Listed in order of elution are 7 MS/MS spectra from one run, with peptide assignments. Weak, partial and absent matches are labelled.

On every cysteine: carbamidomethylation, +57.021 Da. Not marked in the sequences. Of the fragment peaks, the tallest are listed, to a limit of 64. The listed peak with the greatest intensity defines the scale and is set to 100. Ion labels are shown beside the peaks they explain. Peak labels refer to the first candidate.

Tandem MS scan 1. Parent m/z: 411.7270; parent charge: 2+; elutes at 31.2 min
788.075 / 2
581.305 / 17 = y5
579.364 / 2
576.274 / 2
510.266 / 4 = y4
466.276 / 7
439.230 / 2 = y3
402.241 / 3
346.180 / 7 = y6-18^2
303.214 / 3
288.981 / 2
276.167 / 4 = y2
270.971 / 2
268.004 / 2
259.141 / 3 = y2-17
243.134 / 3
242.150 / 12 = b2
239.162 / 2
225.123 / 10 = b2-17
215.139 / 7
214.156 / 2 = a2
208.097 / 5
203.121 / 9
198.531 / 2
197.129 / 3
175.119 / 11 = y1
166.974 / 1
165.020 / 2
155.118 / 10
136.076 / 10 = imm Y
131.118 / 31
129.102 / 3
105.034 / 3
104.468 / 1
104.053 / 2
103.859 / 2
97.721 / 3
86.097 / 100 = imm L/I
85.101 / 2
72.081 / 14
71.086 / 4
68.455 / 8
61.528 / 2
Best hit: LQAAYTR, strong
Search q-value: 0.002 | From protein: Uncharacterized protein (CHLRE_17g743597v5, A0A2K3CRX4)

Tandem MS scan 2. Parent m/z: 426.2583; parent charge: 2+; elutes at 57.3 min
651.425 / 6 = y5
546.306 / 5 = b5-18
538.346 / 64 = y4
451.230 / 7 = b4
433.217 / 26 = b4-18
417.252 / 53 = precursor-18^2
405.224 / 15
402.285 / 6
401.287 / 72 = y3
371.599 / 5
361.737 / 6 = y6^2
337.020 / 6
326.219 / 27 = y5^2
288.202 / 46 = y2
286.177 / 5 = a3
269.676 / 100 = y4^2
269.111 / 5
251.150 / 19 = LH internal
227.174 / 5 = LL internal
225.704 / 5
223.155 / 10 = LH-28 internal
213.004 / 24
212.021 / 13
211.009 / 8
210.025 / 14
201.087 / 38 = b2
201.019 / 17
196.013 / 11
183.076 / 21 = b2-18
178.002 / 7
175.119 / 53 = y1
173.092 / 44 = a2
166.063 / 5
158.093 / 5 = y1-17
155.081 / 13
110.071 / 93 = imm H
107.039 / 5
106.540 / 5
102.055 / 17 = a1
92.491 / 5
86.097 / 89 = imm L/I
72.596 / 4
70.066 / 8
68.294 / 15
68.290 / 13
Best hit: EALHLLR, strong
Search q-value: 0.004 | From protein: Uncharacterized protein (CHLRE_14g615450v5, A0A2K3CXJ4)

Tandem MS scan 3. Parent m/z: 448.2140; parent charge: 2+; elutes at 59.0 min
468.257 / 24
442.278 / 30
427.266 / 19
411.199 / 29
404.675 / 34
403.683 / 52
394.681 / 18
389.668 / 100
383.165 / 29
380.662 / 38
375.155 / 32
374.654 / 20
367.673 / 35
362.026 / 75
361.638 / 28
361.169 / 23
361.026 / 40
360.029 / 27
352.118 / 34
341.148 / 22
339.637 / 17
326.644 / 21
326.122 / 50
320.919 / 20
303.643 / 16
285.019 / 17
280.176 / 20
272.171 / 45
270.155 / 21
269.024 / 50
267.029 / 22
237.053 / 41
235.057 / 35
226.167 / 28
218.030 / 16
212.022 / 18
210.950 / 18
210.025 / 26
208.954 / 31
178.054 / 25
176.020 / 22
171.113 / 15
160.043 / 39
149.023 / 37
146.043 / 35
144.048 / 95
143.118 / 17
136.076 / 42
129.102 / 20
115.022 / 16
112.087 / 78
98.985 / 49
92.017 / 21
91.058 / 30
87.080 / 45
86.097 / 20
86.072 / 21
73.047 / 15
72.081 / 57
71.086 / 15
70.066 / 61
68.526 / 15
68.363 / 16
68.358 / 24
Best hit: none found

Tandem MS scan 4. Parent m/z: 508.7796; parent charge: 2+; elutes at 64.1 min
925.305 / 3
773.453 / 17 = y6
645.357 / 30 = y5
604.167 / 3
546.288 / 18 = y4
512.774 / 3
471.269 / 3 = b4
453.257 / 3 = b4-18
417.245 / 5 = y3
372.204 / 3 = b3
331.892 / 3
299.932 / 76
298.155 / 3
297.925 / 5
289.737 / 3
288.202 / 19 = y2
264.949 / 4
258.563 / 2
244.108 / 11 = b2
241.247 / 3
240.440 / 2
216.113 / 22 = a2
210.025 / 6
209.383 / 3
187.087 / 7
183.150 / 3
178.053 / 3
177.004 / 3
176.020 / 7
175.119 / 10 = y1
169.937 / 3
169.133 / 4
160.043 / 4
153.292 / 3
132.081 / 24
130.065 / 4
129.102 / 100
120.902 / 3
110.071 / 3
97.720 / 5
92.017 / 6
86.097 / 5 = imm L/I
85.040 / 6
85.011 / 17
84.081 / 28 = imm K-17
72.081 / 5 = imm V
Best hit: GWKVEELR, strong
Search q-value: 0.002 | From protein: Large ribosomal subunit protein uL29m (CHLREDRAFT_143749, A0ABF7PHG6)

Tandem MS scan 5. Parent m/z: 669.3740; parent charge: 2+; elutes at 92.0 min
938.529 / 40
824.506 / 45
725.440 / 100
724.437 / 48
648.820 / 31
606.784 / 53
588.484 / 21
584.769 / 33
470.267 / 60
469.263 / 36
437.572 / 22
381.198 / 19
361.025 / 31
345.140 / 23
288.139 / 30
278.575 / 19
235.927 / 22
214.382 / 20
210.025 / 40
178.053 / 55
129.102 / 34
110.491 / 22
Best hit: no peptide assigned

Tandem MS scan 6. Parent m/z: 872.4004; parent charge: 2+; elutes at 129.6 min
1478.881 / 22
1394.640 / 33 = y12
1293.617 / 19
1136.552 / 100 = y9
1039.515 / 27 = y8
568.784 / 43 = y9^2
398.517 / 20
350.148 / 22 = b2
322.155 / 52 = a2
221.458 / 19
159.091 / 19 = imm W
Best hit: WYGSNPPNMVFFER, weak

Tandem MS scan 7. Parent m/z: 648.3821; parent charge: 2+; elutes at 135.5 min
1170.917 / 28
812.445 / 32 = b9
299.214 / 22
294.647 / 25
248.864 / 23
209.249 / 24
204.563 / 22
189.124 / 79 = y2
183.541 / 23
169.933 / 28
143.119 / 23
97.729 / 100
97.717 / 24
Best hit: LLAALGDTGPVVGL, weak

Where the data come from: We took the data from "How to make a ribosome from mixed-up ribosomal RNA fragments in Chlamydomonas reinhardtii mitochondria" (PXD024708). In terms of species, the sample is from Chlamydomonas reinhardtii. Methanol/ammonium acetate precipitation, DTT reduction, iodoacetamide alkylation, trypsin digestion; nanoLC (C18, 160 min gradient) on Q Exactive Plus, positive mode DDA, HCD top10. Digestion of the proteins employed trypsin.